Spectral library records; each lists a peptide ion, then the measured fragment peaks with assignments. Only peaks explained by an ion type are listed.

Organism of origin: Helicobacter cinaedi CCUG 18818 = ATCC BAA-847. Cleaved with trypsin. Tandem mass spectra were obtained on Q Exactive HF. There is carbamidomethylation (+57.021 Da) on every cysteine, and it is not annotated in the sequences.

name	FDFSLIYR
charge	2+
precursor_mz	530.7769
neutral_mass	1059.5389
m/z;INTENSITY [%];Ion
120.081;100.0;Imm-F
136.076;2.4;Imm-Y
158.092;2.5;y1-NH3
175.119;20.3;y1
201.124;3.2;internal SL
235.107;27.2;a2
263.103;25.0;b2
314.210;2.2;internal SLI
321.156;10.6;y2-NH3
330.182;3.9;internal FSL-H2O
332.125;3.6;internal DFS-H2O
338.182;8.4;y2
348.191;2.5;internal FSL
350.135;2.1;internal DFS
434.240;3.6;y3-NH3
451.267;16.3;y3
479.193;1.7;b4-H2O
564.349;23.6;y4
651.381;43.3;y5
780.436;3.4;y6-H2O
798.450;54.1;y6
895.463;4.3;y7-H2O
913.480;25.0;y7
//
Estimated confidence: 99%

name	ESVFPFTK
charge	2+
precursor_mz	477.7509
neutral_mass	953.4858
m/z;INTENSITY [%];Ion
102.055;6.2;a1
120.081;100.0;Imm-F
129.102;16.0;y1-H2O
130.086;5.7;y1-NH3
147.113;11.0;y1
159.113;6.6;internal SV-CO
187.108;2.5;internal SV
189.087;7.1;a2
199.071;13.7;b2-H2O
217.081;5.6;b2
217.133;20.4;internal FP-CO
219.149;9.4;internal VF-CO
230.149;10.5;y2-H2O
245.128;21.8;internal FP
246.645;3.4;y4 2+
247.145;4.0;internal VF
248.160;39.4;y2
249.124;4.2;internal FT
298.141;5.2;b3-H2O
320.180;2.2;y5 2+
328.166;3.4;internal PFT-H2O
346.176;17.7;internal PFT
377.220;2.0;y3-H2O
392.196;3.3;internal FPF
395.228;18.2;y3
474.274;8.8;y4-H2O
492.281;88.5;y4
621.338;7.7;y5-H2O
639.351;28.6;y5
738.419;4.9;y6
825.459;1.7;y7
//
Estimated confidence: 99%

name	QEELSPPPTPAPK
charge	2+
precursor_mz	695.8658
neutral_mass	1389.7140
m/z;INTENSITY [%];Ion
101.071;12.1;a1
102.056;10.7;Imm-E
129.102;84.7;y1-H2O
130.086;28.6;y1-NH3
147.113;36.0;y1
230.114;13.2;a2
240.099;15.4;b2-H2O
241.083;21.2;b2-NH3
244.166;26.8;y2
258.110;10.6;b2
369.141;21.8;b3-H2O
370.126;18.1;b3-NH3
387.153;16.6;b3
402.734;12.1;y8 2+
412.255;26.7;y4
482.219;12.5;b4-H2O
610.356;12.0;y6
707.412;62.2;y7
804.461;100.0;y8
891.496;38.5;y9
//
Estimated confidence: 99%

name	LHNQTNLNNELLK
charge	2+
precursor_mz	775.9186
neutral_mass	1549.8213
m/z;INTENSITY [%];Ion
110.072;24.8;Imm-H
129.102;18.3;y1-H2O
130.086;8.3;y1-NH3
147.113;21.3;y1
223.155;20.9;a2
229.094;3.2;internal NN
243.109;4.2;internal NQ
244.092;3.7;internal NE
251.150;100.0;b2
252.109;8.2;internal HN
260.197;14.5;y2
347.183;4.4;b3-H2O
348.166;3.5;b3-NH3
358.136;4.0;internal NNE
365.193;18.0;b3
373.282;7.4;y3
471.219;5.1;internal LNNE
493.251;6.0;b4
502.320;3.8;y4
516.748;4.1;b9-NH3 2+
525.259;4.1;b9 2+
581.272;6.0;b10-NH3 2+
589.786;9.1;b10 2+
594.292;3.6;b5
616.369;6.1;y5
691.319;4.3;b6-NH3
708.344;6.4;b6
710.858;6.7;y12-NH3 2+
719.378;20.0;y12 2+
730.409;12.7;y6
767.396;5.6;p-NH3 2+
804.398;3.1;b7-NH3
821.427;5.1;b7
843.487;5.9;y7
935.470;5.0;b8
957.547;13.8;y8
1049.520;3.4;b9
1058.579;16.2;y9
1161.525;5.5;b10-NH3
1169.623;8.8;y10-NH3
1178.547;14.1;b10
1186.631;13.1;y10
1274.614;5.5;b11-NH3
1283.665;12.9;y11-NH3
1291.624;5.8;b11
1300.687;43.3;y11
//
Estimated confidence: 99%

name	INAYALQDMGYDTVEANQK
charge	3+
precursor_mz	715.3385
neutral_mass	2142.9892
m/z;INTENSITY [%];Ion
101.071;13.3;Imm-Q
104.053;21.4;Imm-M
129.102;32.7;y1-H2O
136.076;100.0;Imm-Y
147.113;15.2;y1
173.128;13.9;internal TV-CO
183.113;9.6;internal TV-H2O
186.087;13.6;internal NA
201.123;14.2;internal TV
207.113;7.9;internal AY-CO
228.134;43.0;b2
235.107;21.2;internal AY
242.150;8.9;internal LQ
243.110;9.8;internal NQ
244.092;18.8;internal QD
257.162;9.5;y2-H2O
258.145;20.9;y2-NH3
275.172;9.8;y2
299.171;42.4;b3
306.144;9.9;internal AYA
336.119;8.8;internal GYD
349.151;19.8;internal NAY
357.175;16.5;internal LQD
372.188;12.2;y3-NH3
389.215;25.5;y3
420.188;25.4;internal NAYA
434.241;8.7;a4
443.227;9.8;y4-NH3
460.252;40.5;y4
462.234;9.4;b4
516.246;15.4;b5-NH3
533.272;32.8;b5
571.286;13.5;y5-H2O
572.272;8.0;y5-NH3
589.296;65.0;y5
646.356;11.1;b6
688.365;63.5;y6
789.408;30.5;y7
886.423;9.3;y8-H2O
889.445;17.9;b8
904.435;41.1;y8
1106.510;7.8;y10-H2O
1124.522;31.6;y10
//
Estimated confidence: 99%